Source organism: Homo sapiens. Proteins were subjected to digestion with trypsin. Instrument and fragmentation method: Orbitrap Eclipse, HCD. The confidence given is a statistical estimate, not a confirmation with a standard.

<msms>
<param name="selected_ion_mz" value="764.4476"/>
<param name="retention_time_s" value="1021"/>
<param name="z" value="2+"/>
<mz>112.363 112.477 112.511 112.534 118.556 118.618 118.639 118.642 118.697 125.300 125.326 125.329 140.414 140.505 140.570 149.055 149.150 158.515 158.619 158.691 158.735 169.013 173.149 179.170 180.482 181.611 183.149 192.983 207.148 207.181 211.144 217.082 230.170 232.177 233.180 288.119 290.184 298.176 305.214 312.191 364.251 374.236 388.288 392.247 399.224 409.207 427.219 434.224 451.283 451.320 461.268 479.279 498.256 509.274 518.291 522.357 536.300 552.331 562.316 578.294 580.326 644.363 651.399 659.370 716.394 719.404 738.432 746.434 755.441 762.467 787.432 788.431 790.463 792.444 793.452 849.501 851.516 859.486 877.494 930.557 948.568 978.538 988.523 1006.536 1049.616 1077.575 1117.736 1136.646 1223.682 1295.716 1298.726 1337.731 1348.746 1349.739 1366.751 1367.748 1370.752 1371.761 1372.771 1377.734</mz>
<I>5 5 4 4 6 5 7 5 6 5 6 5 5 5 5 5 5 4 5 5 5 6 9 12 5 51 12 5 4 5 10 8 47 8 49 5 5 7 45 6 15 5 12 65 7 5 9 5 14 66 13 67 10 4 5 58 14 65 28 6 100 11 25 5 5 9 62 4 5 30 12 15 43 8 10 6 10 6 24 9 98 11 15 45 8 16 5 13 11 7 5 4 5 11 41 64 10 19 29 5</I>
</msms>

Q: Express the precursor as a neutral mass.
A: The m/z less the proton mass (1.00728), all multiplied by 2, is 1526.881 Da.

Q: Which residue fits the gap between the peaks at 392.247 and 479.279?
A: The step is 87.032; serine (S) has residue mass 87.032 and matches it.

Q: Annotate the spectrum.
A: y1 +K(tmtpro) (451.320), y2 +A (522.357), y3 +E (651.399), y4 +S (738.432), y5 +L (851.516), y6 +P (948.568), y7 +T (1049.616), y8 +S (1136.646), b1 +(tmtpro)-S (392.247), b2 +S (479.279), b3 +T (580.326), b5 +PL (790.463), b6 +S (877.494), b7 +E (1006.536), b8 +A (1077.575), y6-18 (930.557), b2-18 (461.268), b3-18 (562.316), b4-18 (659.370), b6-18 (859.486), b7-18 (988.523), a1 (364.251), a2 (451.283), a3 (552.331), a5 (762.467), a6 (849.501), a7 (978.538), parent-18^2+ (755.441), PL-28 internal (183.149), PL internal (211.144), SE internal (217.082), SEA internal (288.119), PLS internal (298.176), TPL internal (312.191), STPL internal (399.224), PLSE internal (427.219), PLSEA internal (498.256), whole tag (305.214)

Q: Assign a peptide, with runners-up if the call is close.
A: (tmtpro)-SSTPLSEAK(tmtpro) - very high

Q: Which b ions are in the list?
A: b1, b2, b3, b5, b6, b7 and b8.

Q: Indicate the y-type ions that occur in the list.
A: y1, y2, y3, y4, y5, y6, y7 and y8.